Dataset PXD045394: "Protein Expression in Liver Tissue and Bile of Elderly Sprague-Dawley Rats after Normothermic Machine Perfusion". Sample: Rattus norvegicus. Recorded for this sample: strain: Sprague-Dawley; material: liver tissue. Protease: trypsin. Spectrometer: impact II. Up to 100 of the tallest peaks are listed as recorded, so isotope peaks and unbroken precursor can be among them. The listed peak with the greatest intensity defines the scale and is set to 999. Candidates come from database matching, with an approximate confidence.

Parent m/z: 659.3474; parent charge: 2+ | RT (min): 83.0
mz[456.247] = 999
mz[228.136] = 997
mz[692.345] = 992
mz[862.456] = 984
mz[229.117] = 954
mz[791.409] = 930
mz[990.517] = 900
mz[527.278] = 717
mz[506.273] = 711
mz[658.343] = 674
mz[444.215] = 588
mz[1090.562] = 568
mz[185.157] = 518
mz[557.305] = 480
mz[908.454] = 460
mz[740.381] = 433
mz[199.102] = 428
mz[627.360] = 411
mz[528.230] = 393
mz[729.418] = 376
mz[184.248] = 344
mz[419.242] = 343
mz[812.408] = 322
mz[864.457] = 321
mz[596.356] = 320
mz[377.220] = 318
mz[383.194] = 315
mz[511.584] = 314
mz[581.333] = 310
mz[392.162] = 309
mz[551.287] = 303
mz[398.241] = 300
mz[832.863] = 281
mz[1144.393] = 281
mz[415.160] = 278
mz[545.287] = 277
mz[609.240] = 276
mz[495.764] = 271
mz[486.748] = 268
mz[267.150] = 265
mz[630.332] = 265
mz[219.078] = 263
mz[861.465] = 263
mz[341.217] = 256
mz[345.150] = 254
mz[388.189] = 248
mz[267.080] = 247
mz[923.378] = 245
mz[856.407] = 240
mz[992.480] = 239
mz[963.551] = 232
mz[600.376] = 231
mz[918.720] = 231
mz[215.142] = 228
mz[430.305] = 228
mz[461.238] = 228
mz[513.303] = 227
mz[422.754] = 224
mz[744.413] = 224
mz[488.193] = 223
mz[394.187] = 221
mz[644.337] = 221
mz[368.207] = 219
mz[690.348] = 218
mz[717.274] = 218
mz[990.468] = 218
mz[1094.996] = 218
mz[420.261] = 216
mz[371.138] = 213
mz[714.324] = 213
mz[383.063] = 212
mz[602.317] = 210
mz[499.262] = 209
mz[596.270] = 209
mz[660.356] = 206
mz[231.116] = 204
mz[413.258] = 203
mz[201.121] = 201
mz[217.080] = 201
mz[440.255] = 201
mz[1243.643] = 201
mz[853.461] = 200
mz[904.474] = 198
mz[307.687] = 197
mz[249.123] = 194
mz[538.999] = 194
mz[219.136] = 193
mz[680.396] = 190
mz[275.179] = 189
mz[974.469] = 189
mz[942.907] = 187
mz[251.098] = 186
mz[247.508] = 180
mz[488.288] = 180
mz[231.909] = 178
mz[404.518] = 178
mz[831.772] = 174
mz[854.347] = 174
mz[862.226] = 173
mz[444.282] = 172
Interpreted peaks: 201.121 (a2); 229.117 (b2); 341.217 (IVQ internal); 398.241 (VQAV internal); 419.242 (y3); 456.247 (b4); 486.748 (y8-18^2+); 495.764 (y8^2+); 506.273 (y4); 527.278 (b5); 545.287 (y9^2+); 692.345 (y5); 791.409 (y6); 862.456 (y7); 990.517 (y8)
Suggested sequence: DIVQAVWSPFR, very strong
Matched intensity: 28%
Protein: Vitamin K-dependent gamma-carboxylase (Ggcx, O88496)
Residues: 487-497
Neutral mass: 1316.680 Da
Cleavage: one end was not made by the enzyme